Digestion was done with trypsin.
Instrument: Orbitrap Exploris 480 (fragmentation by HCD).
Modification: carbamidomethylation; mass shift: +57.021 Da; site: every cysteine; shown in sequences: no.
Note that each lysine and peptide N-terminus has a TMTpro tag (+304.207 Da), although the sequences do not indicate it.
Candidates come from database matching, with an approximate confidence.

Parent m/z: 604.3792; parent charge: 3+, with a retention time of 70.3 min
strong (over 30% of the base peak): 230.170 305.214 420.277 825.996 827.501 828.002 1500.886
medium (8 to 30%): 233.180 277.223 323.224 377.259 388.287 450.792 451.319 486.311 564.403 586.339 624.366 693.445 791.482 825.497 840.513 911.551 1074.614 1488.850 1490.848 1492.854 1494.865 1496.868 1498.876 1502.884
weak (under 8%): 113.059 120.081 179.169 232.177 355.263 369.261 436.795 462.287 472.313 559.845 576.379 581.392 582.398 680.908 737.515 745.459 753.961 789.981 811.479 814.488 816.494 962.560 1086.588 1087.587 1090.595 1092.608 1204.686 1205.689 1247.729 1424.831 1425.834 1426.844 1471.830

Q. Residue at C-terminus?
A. Lysine, K.

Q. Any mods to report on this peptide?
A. No, there is none to report.

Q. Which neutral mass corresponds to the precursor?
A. In daltons, 1810.116, from (m/z − 1.00728) × 3.

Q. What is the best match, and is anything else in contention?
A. KYAFELK
ID confidence: confident
Lower-ranked matches: none close

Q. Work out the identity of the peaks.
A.
mz,ion
451.32,y1 +K
564.40,y2 +L
693.45,y3 +E
840.51,y4 +F
911.55,y5 +A
1074.61,y6 +Y
737.52,b1 +K
369.26,b1^2
450.79,b2^2 +Y
486.31,b3^2 +A
559.85,b4^2 +F
1247.73,b5 +E
624.37,b5^2
680.91,b6^2 +L
120.08,imm F
305.21,intact tag

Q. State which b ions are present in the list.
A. b1, b2, b3, b4, b5 and b6.

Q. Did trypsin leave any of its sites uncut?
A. 1, on the C-terminal side of K1.